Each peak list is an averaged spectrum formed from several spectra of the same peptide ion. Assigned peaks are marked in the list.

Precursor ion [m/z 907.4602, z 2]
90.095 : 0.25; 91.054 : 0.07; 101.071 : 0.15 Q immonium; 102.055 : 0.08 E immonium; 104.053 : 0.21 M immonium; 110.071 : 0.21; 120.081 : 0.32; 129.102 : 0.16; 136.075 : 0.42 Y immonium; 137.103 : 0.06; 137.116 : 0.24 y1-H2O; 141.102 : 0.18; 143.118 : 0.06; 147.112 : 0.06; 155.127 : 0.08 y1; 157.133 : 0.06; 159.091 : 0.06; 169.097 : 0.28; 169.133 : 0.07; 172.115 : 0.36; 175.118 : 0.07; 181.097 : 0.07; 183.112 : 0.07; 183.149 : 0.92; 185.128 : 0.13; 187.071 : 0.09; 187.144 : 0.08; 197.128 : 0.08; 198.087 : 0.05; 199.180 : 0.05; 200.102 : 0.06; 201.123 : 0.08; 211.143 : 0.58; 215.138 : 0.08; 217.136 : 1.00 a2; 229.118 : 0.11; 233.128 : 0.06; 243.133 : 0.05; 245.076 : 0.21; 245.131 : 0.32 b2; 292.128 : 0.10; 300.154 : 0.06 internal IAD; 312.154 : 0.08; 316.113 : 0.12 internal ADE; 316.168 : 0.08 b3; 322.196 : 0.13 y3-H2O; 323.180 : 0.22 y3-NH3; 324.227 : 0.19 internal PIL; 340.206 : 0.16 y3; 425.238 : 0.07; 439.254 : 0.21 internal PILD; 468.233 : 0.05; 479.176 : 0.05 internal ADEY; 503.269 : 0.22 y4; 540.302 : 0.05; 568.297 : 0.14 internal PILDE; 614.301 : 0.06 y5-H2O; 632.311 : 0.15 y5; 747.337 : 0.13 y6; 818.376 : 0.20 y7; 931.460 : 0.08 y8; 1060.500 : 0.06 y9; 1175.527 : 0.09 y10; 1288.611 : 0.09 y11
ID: MIAPILDEIADEYQGK[Label:13C(6)15N(2)]
Estimated probability: 99%
Elemental formula: C74[13C]6H128N16[15N]2O27S; Calculated monoisotopic mass: 1812.9059 Da; Backbone bonds with an ion: 12 of 15; From protein: Thioredoxin 1 (trxA, P0AA25); Location: 38-53; Stretches of unproven order: M1-I2, P4-I5, Q14-G15

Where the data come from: The biological source of the sample is Escherichia coli. The peptide ions were fragmented by HCD.